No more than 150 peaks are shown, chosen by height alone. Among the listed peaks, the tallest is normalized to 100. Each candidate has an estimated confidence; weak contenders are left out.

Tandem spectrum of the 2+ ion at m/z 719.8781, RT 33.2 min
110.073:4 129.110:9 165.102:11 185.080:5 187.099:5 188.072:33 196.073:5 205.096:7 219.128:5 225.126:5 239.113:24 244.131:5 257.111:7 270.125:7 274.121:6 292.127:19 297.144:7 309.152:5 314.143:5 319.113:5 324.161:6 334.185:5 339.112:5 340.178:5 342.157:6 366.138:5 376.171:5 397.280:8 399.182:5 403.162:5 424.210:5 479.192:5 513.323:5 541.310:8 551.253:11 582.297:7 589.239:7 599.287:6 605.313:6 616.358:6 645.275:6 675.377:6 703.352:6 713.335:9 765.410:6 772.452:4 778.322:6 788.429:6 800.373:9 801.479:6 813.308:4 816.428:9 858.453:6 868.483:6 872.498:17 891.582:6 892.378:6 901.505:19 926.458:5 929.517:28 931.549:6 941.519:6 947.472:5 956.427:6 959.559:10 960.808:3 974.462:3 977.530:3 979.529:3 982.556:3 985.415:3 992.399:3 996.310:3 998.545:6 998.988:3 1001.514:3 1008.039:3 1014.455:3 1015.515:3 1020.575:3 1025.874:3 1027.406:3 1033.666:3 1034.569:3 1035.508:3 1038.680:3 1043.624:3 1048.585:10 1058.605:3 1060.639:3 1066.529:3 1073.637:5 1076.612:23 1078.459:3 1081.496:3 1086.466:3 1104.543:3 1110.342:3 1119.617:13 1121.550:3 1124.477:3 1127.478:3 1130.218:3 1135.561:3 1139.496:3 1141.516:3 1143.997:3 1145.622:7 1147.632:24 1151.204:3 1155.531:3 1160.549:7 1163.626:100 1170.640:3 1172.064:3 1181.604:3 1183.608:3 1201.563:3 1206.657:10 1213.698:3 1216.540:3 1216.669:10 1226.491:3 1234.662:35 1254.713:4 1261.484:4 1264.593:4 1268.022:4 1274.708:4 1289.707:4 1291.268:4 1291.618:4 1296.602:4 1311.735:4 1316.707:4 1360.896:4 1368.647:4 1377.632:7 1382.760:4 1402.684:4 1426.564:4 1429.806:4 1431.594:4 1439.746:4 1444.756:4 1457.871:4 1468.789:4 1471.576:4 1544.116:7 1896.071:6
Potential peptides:
- FQPSRSIIFASW, 0.99
Chemical formula: C69H99N17O17
Error: +0.8 ppm
Share of listed intensity explained: 28%
Bond coverage: 7 of 11
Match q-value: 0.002
Protein match: Transferrin receptor protein 1 (TFRC, P02786)
Species: Homo sapiens
Neutral mass: 1437.742 Da
Annotation: 205.10 y1 | 292.13 y2 | 979.53 y8 | 1163.63 y10 | 703.35 b6 | 816.43 b7 | 929.52 b8 | 1147.63 b10 | 1234.66 b11 | 274.12 y2-H2O | 605.31 y5-H2O | 1145.62 y10-H2O | 599.29 b5-NH3 | 1216.67 b11-H2O | 1206.66 a11 | 541.31 PSRSI internal

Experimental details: Organism: Homo sapiens. Experimental condition: run type: fraction series; strain: IHW09093; material: HLA-homozygous B lymphoblastoid cells; medium: RPMI with 15% fetal bovine serum and sodium pyruvate; extract: HLA-DQ-bound peptides (SPVL3 antibody affinity eluate); fraction: RP-HPLC fraction 25. A protease was not used on the sample before the peptides were measured. Run on TripleTOF 5600.